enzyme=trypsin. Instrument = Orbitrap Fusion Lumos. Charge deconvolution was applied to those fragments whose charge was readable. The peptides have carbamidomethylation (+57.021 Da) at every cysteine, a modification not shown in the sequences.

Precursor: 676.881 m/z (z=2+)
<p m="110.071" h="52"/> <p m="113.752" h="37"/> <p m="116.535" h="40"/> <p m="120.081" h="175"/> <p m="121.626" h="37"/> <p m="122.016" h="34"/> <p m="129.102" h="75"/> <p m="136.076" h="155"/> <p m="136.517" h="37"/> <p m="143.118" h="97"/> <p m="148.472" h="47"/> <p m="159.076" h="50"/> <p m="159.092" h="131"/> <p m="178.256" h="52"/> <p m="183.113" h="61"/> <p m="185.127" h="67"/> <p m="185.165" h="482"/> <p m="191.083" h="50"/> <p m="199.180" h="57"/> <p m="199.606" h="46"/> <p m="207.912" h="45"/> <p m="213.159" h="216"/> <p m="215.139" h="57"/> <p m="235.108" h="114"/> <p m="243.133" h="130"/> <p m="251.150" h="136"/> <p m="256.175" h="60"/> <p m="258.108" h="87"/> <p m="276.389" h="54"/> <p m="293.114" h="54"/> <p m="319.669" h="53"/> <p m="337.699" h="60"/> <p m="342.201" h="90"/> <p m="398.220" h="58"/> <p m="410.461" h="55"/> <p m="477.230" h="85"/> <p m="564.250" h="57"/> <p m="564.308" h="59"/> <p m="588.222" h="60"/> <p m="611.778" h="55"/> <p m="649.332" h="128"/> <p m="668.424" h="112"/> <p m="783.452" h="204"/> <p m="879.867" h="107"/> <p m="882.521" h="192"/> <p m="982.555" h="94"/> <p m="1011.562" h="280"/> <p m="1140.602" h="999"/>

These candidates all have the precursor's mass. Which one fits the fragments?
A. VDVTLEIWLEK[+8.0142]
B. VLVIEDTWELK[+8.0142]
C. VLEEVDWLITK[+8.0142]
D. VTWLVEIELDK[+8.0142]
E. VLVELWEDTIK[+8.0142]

Selected: C, VLEEVDWLITK[+8.0142]. Number of matched b and y ions: 0 for A, 2 for B, 8 for C, 0 for D and 2 for E.

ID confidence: 99%
Annotated peaks:
y9: 1140.602
a2: 185.165
y8: 1011.562
b2: 213.159
y6: 783.452
y7: 882.521
Imm-W: 159.092
int. LE: 243.133
y5: 668.424
b3: 342.201
y2: 256.175
int. IT: 215.139